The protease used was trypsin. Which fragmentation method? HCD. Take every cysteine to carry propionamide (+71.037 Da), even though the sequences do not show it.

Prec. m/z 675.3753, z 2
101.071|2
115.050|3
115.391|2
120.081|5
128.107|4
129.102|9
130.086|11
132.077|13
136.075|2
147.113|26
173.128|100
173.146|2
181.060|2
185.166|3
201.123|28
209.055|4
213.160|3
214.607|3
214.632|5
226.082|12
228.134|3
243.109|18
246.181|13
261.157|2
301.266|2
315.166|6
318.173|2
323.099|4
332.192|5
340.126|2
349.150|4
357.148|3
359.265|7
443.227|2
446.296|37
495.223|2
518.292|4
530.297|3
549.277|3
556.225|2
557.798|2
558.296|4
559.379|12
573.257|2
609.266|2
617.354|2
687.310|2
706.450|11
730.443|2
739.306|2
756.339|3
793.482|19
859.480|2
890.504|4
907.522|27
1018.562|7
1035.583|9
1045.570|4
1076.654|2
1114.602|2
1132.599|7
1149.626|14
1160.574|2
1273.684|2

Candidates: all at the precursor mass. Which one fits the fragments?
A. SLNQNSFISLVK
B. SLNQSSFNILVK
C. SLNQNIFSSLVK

Candidate A, SLNQNSFISLVK. Series b and y, matched ions: 14 for A, 10 for B and 12 for C.

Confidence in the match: 0.99
Annotation:
- 147.113: y_1
- 246.181: y_2
- 359.265: y_3
- 446.296: y_4
- 559.379: y_5
- 706.450: y_6
- 793.482: y_7
- 907.522: y_8
- 1035.583: y_9
- 518.292: y_9²⁺
- 1149.626: y_10
- 201.123: b_2
- 315.166: b_3
- 443.227: b_4
- 129.102: y_1-H2O
- 130.086: y_1-NH3
- 890.504: y_8-NH3
- 1018.562: y_9-NH3
- 1132.599: y_10-NH3
- 173.128: a_2
- 185.166: int. LV-CO
- 213.160: int. LV
- 228.134: int. LN
- 243.109: int. NQ
- 261.157: int. FI
- 349.150: int. NSF
- 101.071: immonium Q
- 120.081: immonium F